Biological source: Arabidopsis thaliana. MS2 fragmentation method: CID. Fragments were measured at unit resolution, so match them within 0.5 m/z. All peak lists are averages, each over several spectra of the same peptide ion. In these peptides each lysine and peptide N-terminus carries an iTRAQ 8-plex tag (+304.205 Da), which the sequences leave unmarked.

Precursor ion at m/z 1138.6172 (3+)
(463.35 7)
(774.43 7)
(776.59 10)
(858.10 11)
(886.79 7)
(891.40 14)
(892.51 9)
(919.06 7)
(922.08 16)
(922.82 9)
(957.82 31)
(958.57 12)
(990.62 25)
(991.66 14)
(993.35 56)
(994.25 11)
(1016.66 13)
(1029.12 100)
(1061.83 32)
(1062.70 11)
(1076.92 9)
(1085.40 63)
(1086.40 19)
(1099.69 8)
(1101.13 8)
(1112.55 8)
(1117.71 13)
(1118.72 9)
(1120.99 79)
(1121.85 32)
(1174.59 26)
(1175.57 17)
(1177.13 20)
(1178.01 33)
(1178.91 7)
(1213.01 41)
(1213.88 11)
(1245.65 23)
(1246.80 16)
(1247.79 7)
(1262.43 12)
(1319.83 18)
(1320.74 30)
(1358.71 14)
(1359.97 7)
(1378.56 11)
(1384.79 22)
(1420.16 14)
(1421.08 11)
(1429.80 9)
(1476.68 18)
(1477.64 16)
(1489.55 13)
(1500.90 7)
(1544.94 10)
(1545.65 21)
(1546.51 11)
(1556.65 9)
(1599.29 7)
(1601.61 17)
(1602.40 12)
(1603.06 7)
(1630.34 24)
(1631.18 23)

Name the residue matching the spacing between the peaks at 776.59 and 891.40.
Measured gap 114.81 versus residue mass 115.03: a match to aspartate (D).

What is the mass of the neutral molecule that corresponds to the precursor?
Result 3412.830 Da; calc: (m/z − 1.00728) × 3.

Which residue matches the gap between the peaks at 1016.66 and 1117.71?
Here the gap is 101.05, a match for threonine (T) with its residue mass of 101.05.

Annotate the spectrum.
463.35 is y4, 776.59 is y7 +EAL, 891.40 is y8 +D, 990.62 is y9 +V, 1061.83 is y10 +A, 1174.59 is y11 +L, 1245.65 is y12 +A, 1358.71 is y13 +L, 1429.80 is y14 +A, 1500.90 is y15 +A, 1320.74 is y26^2, 774.43 is b4, 1016.66 is b6 +EL, 1117.71 is b7 +T, 858.10 is b12^2, 886.79 is b13^2 +G, 922.08 is b14^2 +A, 957.82 is b15^2 +A, 993.35 is b16^2 +A, 1085.40 is b18^2 +AL, 1120.99 is b19^2 +A, 1177.13 is b20^2 +L, 1213.01 is b21^2 +A, 1262.43 is b22^2 +V, 1319.83 is b23^2 +D, 1420.16 is b25^2 +EA, 1476.68 is b26^2 +L, 1544.94 is b27^2 +H, 1601.61 is b28^2 +L, 1630.34 is b29^2 +G, 1099.69 is b7-H2O, 892.51 is y8 isotope, 991.66 is y9 isotope, 1062.70 is y10 isotope, 1118.72 is b7 isotope, 1175.57 is y11 isotope, 1246.80 is y12 isotope

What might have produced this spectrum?
1) DQLLELTPHTYVGAAAALALAVDEALHLGH: 0.99